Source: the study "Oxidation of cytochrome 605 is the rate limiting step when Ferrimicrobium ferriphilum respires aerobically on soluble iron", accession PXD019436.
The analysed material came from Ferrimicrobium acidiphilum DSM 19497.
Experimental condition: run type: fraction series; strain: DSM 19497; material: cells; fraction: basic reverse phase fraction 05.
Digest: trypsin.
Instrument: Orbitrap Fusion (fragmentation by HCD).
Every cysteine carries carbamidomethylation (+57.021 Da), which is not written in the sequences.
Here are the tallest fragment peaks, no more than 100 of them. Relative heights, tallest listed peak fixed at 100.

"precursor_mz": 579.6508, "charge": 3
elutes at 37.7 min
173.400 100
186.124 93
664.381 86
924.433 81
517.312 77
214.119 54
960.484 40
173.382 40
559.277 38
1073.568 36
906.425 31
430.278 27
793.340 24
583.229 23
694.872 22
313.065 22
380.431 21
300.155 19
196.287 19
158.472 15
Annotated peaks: y(4) at 430.28, y(5) +S at 517.31, y(6) +F at 664.38, b(8) at 960.48, b(9) +L at 1073.57
Sequence: TKVQM(ox)IDQLFSAIAR
Estimated confidence: strong
PTMs: oxidation on M5
Chemical formula: C76H129N21O23S
Theoretical neutral mass: 1735.9291 Da
Explained intensity: 31%
Bonds covered: 4 of 14
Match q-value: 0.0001
Species: Ferrimicrobium acidiphilum
Observed mass: 1735.931 Da
Order not shown by the fragments: T1-Q8, A12-R15